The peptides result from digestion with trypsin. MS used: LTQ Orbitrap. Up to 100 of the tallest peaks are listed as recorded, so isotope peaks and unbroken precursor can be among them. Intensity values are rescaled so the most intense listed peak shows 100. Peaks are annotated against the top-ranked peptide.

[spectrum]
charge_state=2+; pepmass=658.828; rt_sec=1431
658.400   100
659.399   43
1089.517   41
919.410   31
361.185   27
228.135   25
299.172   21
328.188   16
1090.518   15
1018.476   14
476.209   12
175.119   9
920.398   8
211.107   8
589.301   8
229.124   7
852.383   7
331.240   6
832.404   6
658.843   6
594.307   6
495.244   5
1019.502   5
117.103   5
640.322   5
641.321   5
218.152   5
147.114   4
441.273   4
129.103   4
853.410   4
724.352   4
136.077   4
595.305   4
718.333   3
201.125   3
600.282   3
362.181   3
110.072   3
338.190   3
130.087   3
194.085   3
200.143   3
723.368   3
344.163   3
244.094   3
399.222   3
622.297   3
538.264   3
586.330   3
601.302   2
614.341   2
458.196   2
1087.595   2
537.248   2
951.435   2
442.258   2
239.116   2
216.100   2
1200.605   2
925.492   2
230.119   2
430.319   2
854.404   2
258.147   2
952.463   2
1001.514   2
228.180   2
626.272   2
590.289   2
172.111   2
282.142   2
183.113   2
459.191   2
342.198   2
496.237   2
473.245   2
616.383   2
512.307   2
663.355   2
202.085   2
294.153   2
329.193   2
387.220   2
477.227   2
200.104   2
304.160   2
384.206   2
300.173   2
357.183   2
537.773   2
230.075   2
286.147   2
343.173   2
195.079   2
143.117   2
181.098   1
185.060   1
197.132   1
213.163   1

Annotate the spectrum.
| m/z | ion |
|---|---|
| 175.12 | y1 |
| 304.16 | y2 |
| 361.19 | y3 |
| 476.21 | y4 |
| 589.30 | y5 |
| 718.33 | y6 |
| 919.41 | y8 |
| 1018.48 | y9 |
| 1089.52 | y10 |
| 228.14 | b2 |
| 299.17 | b3 |
| 286.15 | y2-H2O |
| 343.17 | y3-H2O |
| 458.20 | y4-H2O |
| 459.19 | y4-NH3 |
| 600.28 | y11-H2O^2 |
| 211.11 | b2-NH3 |
| 282.14 | b3-NH3 |
| 200.14 | a2 |
| 200.10 | int QA |
| 216.10 | int NE-CO |
| 244.09 | int NE |
| 258.15 | int AVS |
| 300.17 | b3 isotope |
| 1090.52 | y10 isotope |

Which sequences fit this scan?
#1 VQAVSNELN[+0.9840]GER: 99%

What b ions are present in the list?
b2 and b3.